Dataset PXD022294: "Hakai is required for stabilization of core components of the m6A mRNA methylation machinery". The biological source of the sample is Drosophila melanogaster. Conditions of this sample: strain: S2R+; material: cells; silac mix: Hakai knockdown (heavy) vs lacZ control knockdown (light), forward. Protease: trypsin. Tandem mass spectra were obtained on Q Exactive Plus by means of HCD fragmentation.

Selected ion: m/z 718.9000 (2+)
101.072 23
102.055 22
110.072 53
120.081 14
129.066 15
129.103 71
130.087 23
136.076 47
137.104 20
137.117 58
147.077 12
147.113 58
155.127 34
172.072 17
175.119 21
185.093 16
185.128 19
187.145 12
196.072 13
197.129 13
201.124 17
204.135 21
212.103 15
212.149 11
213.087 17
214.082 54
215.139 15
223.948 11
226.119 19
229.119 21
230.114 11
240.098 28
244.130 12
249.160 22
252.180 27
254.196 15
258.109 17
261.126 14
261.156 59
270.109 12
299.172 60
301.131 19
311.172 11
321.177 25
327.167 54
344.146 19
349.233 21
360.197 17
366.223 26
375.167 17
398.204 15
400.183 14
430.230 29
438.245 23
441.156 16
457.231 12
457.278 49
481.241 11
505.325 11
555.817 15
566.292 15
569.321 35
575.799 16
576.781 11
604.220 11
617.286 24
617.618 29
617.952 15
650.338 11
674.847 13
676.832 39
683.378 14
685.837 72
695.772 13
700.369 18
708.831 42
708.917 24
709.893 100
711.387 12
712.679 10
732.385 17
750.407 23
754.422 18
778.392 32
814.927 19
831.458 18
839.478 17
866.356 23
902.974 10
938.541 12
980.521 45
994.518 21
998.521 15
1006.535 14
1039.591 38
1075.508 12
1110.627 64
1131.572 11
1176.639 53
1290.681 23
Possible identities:
- (+42.01)-NGLATVRPEPVNK (70%)
Neutral mass: 1435.785 Da
Labelled peaks: 102.055 is imm. E | 129.066 is a1 | 129.103 is y1-H2O | 130.087 is y1-NH3 | 147.113 is y1 | 196.072 is b2-H2O | 214.082 is b2 | 244.130 is y2-NH3 | 261.156 is y2 | 299.172 is a3 | 311.172 is PVN internal | 327.167 is b3 | 398.204 is b4 | 457.278 is y4 | 481.241 is b5-H2O | 555.817 is y10²⁺ | 683.378 is y6 | 709.893 is precursor-H2O²⁺ | 754.422 is b7 | 839.478 is y7 | 938.541 is y8 | 980.521 is b9 | 1039.591 is y9 | 1110.627 is y10 | 1176.639 is b11 | 1290.681 is b12